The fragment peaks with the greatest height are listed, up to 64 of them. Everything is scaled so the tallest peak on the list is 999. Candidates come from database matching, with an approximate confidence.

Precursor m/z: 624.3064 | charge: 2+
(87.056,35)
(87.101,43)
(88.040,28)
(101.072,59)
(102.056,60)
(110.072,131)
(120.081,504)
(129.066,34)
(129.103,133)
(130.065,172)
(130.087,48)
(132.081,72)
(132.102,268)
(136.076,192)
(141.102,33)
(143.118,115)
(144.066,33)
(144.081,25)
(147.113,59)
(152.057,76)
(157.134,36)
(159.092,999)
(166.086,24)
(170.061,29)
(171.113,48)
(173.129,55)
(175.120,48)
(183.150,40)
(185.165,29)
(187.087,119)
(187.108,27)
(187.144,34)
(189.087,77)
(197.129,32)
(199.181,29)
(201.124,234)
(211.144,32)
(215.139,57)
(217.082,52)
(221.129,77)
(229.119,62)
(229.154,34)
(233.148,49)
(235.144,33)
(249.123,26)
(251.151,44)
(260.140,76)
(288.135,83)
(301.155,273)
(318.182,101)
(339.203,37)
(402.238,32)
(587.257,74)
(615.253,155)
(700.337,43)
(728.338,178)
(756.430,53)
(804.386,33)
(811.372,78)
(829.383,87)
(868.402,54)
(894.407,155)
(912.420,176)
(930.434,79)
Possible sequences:
  DTFNHLTTWL: 0.99
Chemical formula: C58H82N14O17 | Theoretical neutral mass: 1246.5982 Da | Precursor error: +0.0 ppm | Explained intensity: 56% | Bond coverage: 6 of 9 | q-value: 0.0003 | Peptide ends: one end was not made by the enzyme | Order not shown by the fragments: D1-T2, F3-H5
Marked peaks:
(87.056,35) = immonium N
(87.101,43) = none
(88.040,28) = a1+
(101.072,59) = none
(102.056,60) = none
(110.072,131) = immonium H
(120.081,504) = immonium F
(129.066,34) = none
(129.103,133) = none
(130.065,172) = none
(130.087,48) = none
(132.081,72) = none
(132.102,268) = y1+
(136.076,192) = none
(141.102,33) = none
(143.118,115) = none
(144.066,33) = none
(144.081,25) = none
(147.113,59) = none
(152.057,76) = none
(157.134,36) = none
(159.092,999) = immonium W
(166.086,24) = none
(170.061,29) = none
(171.113,48) = none
(173.129,55) = none
(175.120,48) = none
(183.150,40) = none
(185.165,29) = none
(187.087,119) = none
(187.108,27) = none
(187.144,34) = internal LT-CO
(189.087,77) = a2+
(197.129,32) = internal LT-H2O
(199.181,29) = none
(201.124,234) = none
(211.144,32) = none
(215.139,57) = internal LT
(217.082,52) = b2+
(221.129,77) = internal TF-CO
(229.119,62) = none
(229.154,34) = none
(233.148,49) = none
(235.144,33) = none
(249.123,26) = internal TF
(251.151,44) = internal HL
(260.140,76) = internal TW-CO
(288.135,83) = internal TW
(301.155,273) = none
(318.182,101) = y2+
(339.203,37) = none
(402.238,32) = none
(587.257,74) = a5+
(615.253,155) = b5+
(700.337,43) = none
(728.338,178) = b6+
(756.430,53) = none
(804.386,33) = none
(811.372,78) = b7-H2O+
(829.383,87) = b7+
(868.402,54) = none
(894.407,155) = none
(912.420,176) = b8-H2O+
(930.434,79) = b8+

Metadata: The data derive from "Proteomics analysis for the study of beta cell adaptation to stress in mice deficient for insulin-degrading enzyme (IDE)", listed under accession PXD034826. Source organism: Mus musculus. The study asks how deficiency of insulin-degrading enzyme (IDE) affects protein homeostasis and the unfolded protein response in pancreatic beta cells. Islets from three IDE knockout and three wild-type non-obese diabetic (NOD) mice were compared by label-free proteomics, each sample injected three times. Recorded for this sample: strain: NOD; material: pancreatic islets. The proteins had been digested by trypsin. Instrument for these spectra: timsTOF. Peaks come from MaxQuant's processed lists, in which most multiply charged fragments are given as 1+.